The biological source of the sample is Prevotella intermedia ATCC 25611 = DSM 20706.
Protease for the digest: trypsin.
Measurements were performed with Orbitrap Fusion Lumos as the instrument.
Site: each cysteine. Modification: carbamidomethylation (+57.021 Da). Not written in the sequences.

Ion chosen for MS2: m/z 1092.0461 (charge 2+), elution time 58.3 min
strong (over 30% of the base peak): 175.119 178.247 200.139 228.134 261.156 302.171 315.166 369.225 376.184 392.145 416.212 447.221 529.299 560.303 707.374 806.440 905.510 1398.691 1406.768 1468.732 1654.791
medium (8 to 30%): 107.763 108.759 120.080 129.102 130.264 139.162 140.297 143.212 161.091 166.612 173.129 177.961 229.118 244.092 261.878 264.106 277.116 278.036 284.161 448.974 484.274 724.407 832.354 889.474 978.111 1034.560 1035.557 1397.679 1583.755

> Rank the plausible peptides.
TSLNLADASEFEVVFLADNK (secure)

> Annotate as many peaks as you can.
261.156: y2 | 376.184: y3 | 447.221: y4 | 560.303: y5 | 707.374: y6 | 806.440: y7 | 905.510: y8 | 1034.560: y9 | 1397.679: y12 | 1468.732: y13 | 1583.755: y14 | 1654.791: y15 | 302.171: b3 | 416.212: b4 | 529.299: b5 | 129.102: y1-H2O | 284.161: b3-H2O | 161.091: a2 | 200.139: LN-CO internal | 228.134: LN internal | 229.118: EV internal | 277.116: EF internal | 315.166: SLN internal | 120.080: imm F | 1035.557: y9 M+1